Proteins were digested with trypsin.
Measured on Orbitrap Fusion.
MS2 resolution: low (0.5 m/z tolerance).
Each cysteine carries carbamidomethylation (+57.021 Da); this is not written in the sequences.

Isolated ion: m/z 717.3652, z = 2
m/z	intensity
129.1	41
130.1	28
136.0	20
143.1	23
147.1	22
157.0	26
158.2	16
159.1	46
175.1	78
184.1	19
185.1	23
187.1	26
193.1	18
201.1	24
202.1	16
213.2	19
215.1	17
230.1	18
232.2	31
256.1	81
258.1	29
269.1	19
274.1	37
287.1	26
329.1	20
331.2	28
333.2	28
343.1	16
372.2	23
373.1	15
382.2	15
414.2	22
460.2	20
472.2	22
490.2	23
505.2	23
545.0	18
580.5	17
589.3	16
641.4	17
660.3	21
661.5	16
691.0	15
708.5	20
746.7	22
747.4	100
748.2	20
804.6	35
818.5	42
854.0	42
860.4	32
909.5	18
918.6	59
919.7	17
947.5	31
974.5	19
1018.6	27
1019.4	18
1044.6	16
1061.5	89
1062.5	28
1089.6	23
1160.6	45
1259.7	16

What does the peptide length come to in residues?
Its length is 14 residues.

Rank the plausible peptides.
1. SSVVSNLSAVEADR [99%]

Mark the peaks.
m/z 147.1: a(2)
m/z 157.0: b(2)-H2O
m/z 175.1: y(1) or b(2)
m/z 256.1: b(3)-H2O
m/z 274.1: b(3)
m/z 460.2: b(5)
m/z 472.2: y(4)-H2O
m/z 490.2: y(4)
m/z 589.3: y(5)
m/z 660.3: y(6)
m/z 708.5: prec-H2O 2+
m/z 747.4: y(7)
m/z 748.2: y(7) M+1
m/z 860.4: y(8)
m/z 974.5: y(9)
m/z 1061.5: y(10)
m/z 1062.5: y(10) M+1
m/z 1160.6: y(11)
m/z 1259.7: y(12)

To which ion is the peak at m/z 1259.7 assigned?
The peak at m/z 1259.7 is y(12): the last 12 residues (VVSNLSAVEADR), charge 1+.

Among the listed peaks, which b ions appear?
b3 and b5.

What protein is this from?
Tetratricopeptide TPR_2 (MSMEI_3492, I7FER1), residues 274 to 287; it is shared, with other genes numbering 1.